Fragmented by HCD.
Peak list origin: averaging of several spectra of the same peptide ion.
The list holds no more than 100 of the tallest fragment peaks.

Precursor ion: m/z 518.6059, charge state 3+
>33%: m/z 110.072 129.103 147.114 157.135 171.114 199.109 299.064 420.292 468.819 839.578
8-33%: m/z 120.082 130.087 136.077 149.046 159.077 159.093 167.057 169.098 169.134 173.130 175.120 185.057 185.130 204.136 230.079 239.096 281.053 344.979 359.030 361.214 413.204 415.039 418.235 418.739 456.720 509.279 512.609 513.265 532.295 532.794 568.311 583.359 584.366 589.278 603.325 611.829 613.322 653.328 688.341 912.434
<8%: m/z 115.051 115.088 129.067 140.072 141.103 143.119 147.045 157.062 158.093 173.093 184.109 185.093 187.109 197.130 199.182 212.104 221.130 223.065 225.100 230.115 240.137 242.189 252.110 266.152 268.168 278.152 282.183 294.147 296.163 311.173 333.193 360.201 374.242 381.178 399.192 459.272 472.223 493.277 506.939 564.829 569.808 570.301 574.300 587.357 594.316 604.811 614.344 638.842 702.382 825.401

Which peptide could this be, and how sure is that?
* QTVSLLSHNDVNAR 99%

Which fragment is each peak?
y1+ at 175.120, y3+ at 360.201, y4+ at 459.272, y5+ at 574.300, y6+ at 688.341, y7+ at 825.401, y7++ at 413.204, y8+ at 912.434, y8++ at 456.720, y9++ at 513.265, y10++ at 569.808, y11++ at 613.322, b2+ at 230.115, y1-NH3+ at 158.093, y11-NH3++ at 604.811, b2-H2O+ at 212.104, b3-H2O+ at 311.173, b4-NH3+ at 399.192, p-H2O+++ at 512.609, Imm-H at 110.072, y10++ 13C at 570.301

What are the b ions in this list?
b2.